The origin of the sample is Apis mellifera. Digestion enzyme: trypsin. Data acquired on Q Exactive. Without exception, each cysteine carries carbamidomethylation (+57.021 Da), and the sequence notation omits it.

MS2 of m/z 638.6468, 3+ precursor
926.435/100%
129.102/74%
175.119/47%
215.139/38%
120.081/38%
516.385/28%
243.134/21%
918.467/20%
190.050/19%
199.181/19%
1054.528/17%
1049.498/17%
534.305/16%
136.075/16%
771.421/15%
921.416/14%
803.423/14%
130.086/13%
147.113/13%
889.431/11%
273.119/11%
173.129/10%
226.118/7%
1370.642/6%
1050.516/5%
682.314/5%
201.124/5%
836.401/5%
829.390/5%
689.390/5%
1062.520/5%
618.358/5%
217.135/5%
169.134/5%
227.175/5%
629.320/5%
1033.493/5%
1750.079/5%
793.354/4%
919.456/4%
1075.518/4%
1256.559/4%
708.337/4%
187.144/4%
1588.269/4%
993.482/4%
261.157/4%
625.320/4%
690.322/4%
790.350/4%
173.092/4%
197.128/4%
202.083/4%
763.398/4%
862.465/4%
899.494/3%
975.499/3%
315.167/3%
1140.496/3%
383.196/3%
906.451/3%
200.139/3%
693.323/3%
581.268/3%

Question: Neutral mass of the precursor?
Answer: A neutral mass of 1912.919 Da follows from (m/z − 1.00728) × 3.

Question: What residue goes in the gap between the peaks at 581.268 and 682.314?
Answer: Measured gap 101.046 versus residue mass 101.048: a match to threonine (T).

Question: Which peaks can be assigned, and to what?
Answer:
926.435	y7
175.119	y1
215.139	a2
120.081	Imm-F
243.134	b2
1054.528	y8
136.075	Imm-Y
173.129	internal SL-CO
1370.642	y11
682.314	y5
201.124	internal SL
836.401	y14++
829.390	y6
202.083	internal NS
315.167	internal SLN
581.268	y4

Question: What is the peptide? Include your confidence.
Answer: IETSLNSDKPFTYNER
Certainty: near certain

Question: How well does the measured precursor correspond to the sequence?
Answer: Theoretical m/z 638.6462; mass error +1.0 ppm.

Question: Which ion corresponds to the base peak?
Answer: Ion: y7. m/z: 926.435. Corresponds to the last 7 residues (PFTYNER), charge 1+.

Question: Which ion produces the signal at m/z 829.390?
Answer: m/z 829.390 is labelled y6, which refers to the last 6 residues (FTYNER), charge 1+.